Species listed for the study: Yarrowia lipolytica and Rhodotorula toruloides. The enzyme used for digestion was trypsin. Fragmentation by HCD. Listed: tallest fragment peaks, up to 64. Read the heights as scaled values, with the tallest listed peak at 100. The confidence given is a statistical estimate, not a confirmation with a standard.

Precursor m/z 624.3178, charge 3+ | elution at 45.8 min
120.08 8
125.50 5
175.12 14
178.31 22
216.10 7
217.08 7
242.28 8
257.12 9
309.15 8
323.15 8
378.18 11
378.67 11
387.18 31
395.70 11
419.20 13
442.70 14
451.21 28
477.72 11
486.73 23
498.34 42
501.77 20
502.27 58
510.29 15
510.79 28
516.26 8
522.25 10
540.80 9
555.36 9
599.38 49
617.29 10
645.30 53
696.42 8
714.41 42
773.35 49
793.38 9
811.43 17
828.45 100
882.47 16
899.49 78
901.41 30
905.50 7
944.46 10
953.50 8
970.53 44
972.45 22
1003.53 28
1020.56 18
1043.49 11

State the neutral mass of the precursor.
From (m/z − 1.00728) × 3 we get 1869.932 Da.

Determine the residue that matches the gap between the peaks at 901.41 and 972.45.
Peak-to-peak difference 71.04; matches alanine (A), residue mass 71.04.

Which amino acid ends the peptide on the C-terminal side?
Arginine [R].

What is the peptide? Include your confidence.
FRDPEQQAANDTPLIR
Confidence: 99%
Competing matches: none found

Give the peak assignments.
{"120.08": "imm F", "175.12": "y1", "217.08": "int. DT", "257.12": "int. QQ", "323.15": "b5(2+)", "378.18": "b6-H2O(2+)", "378.67": "b6-NH3(2+)", "387.18": "b6(2+)", "419.20": "b3", "442.70": "b7-NH3(2+)", "451.21": "b7(2+)", "477.72": "b8-H2O(2+)", "486.73": "b8(2+)", "498.34": "y4", "516.26": "b4", "522.25": "b9(2+)", "540.80": "y10-H2O(2+)", "599.38": "y5", "645.30": "b5", "714.41": "y6", "773.35": "b6", "811.43": "y7-NH3", "828.45": "y7", "882.47": "y8-NH3", "899.49": "y8", "901.41": "b7", "944.46": "a8", "953.50": "y9-NH3", "970.53": "y9", "972.45": "b8", "1043.49": "b9"}

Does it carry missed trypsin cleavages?
1 missed, following R2.

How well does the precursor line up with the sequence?
The expected m/z is 624.3184, making the error -0.9 ppm.

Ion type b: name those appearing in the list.
b3, b4, b5, b6, b7, b8 and b9.

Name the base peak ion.
The ion observed at m/z 828.45 is y7. It represents the last 7 residues (NDTPLIR), charge 1+.